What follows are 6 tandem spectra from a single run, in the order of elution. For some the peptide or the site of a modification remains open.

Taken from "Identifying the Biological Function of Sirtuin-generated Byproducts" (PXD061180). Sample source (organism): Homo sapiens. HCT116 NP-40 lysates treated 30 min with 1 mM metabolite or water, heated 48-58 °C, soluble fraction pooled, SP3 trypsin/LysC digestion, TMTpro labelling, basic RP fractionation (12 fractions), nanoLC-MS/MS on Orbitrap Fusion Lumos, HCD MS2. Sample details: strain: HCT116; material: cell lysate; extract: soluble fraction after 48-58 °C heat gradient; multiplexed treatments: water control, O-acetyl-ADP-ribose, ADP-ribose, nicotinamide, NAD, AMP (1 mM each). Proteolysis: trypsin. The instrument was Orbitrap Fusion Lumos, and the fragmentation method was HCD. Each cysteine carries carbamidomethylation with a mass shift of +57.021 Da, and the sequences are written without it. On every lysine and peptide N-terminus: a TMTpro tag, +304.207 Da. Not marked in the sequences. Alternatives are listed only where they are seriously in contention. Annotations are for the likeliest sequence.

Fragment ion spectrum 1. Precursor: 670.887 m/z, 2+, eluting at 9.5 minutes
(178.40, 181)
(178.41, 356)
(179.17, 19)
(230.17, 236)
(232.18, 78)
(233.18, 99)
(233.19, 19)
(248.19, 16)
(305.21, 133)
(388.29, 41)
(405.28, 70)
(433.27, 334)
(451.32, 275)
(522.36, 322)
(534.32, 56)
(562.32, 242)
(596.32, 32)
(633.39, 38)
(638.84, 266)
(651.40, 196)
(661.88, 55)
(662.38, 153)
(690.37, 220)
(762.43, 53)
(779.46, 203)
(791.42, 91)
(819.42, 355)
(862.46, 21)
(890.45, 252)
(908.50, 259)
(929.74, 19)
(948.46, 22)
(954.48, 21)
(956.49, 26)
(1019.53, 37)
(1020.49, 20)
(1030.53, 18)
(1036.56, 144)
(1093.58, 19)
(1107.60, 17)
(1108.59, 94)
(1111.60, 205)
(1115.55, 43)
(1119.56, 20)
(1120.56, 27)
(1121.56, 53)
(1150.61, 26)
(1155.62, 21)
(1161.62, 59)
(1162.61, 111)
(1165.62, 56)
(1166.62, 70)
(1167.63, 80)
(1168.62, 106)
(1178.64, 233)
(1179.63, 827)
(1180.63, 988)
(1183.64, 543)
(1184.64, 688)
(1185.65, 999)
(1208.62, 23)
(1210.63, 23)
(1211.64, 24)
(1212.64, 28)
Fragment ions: none
Possible identities: unassigned
Precursor neutral mass: 1339.759 Da

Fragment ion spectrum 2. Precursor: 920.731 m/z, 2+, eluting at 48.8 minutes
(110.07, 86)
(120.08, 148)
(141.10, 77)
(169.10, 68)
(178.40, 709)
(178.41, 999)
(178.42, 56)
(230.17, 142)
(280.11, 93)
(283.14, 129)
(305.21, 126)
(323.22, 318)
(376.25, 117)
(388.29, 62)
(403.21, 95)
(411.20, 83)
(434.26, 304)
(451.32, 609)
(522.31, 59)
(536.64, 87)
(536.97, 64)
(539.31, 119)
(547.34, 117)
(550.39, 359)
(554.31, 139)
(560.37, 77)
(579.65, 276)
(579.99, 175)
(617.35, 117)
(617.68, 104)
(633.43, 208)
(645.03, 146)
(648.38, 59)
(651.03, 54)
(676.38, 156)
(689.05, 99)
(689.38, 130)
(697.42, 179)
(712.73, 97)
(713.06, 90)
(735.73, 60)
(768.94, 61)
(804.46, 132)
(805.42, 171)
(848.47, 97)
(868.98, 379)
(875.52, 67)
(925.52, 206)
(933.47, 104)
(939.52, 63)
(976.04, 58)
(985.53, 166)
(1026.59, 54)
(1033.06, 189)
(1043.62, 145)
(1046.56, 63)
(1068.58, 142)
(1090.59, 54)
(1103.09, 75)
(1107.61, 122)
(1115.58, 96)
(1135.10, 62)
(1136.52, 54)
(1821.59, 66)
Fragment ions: none
Possible identities: no reliable match
Precursor neutral mass: 1839.447 Da

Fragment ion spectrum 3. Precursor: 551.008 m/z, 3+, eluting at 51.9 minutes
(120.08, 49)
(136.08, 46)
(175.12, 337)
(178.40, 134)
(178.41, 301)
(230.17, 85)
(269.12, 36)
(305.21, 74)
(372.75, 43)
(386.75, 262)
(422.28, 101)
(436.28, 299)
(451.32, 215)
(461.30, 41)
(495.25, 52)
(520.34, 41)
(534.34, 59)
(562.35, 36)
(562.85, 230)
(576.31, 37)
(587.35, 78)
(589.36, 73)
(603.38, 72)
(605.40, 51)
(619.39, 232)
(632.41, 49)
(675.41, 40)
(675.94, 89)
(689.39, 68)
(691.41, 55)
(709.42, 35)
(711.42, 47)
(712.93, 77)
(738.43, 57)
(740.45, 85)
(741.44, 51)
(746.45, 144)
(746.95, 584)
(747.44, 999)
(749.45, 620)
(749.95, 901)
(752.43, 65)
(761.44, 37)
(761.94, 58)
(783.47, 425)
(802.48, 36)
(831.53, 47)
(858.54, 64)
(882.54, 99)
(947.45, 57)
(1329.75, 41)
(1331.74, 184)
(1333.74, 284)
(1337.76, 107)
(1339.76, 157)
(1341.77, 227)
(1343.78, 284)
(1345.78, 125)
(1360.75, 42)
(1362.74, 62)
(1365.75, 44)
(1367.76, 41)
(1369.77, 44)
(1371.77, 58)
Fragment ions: none
Possible identities: not identified
Precursor neutral mass: 1650.002 Da

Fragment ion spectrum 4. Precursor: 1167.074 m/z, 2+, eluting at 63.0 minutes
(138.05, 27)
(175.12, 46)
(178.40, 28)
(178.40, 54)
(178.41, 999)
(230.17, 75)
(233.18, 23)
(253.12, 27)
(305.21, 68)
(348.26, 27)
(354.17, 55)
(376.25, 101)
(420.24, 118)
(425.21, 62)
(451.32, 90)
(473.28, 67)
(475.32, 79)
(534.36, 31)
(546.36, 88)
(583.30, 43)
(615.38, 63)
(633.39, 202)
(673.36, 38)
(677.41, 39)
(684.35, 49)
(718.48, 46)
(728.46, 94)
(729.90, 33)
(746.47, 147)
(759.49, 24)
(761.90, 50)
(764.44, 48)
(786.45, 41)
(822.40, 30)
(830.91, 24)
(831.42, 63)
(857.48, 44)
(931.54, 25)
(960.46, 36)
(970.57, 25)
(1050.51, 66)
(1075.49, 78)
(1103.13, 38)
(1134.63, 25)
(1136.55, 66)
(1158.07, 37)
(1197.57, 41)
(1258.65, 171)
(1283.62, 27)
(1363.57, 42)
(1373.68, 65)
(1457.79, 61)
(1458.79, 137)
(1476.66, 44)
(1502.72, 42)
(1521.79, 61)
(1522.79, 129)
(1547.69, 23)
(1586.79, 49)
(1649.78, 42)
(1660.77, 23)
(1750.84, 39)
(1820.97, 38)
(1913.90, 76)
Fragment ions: 305.21: whole tag; 420.24: b1+; 451.32: y1+; 677.41: y3+; 764.44: y4+; 822.40: b4+; 1050.51: b6+; 1136.55: y7+; 1158.07: precursor-H2O++; 1197.57: b7+; 1283.62: y8+; 1913.90: y13+
Possible identities:
1. DELCLDFPCDSPEK (prob. 0.70)
Precursor neutral mass: 2332.133 Da

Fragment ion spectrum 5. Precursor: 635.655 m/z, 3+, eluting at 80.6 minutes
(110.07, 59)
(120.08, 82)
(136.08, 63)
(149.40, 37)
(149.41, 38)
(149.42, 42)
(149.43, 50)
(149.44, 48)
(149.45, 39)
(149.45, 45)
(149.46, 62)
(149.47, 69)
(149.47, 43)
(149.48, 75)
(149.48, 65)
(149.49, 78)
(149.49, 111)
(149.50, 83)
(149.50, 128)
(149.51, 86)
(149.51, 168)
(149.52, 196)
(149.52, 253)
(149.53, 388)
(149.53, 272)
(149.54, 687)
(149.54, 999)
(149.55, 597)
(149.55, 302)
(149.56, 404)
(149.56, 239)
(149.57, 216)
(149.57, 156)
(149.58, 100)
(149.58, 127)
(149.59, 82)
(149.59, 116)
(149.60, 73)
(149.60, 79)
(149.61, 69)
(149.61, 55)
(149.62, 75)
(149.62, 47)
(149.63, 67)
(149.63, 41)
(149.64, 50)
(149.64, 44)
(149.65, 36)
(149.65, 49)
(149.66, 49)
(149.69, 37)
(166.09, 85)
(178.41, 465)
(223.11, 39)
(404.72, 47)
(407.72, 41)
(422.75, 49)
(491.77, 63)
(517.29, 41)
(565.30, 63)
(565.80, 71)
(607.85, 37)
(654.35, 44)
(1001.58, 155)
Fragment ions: none
Possible identities: unidentified
Precursor neutral mass: 1903.943 Da

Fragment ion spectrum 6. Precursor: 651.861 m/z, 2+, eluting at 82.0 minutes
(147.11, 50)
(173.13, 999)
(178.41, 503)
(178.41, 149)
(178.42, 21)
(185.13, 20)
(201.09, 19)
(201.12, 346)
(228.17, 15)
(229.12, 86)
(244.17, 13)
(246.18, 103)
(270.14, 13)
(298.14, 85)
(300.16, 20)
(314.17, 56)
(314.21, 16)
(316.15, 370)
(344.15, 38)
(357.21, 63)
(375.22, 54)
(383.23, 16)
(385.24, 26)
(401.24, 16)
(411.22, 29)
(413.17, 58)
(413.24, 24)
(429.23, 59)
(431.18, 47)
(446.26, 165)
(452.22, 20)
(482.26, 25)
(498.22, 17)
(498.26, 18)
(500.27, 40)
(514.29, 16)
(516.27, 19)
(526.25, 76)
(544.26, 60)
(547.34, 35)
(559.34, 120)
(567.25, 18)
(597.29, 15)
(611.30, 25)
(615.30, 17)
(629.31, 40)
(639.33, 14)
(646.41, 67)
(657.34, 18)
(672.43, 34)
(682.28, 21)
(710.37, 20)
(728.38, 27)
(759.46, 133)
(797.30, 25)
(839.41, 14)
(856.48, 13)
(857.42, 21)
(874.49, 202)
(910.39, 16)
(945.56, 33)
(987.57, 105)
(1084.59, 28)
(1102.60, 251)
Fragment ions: none
Possible identities: unassigned
Precursor neutral mass: 1301.707 Da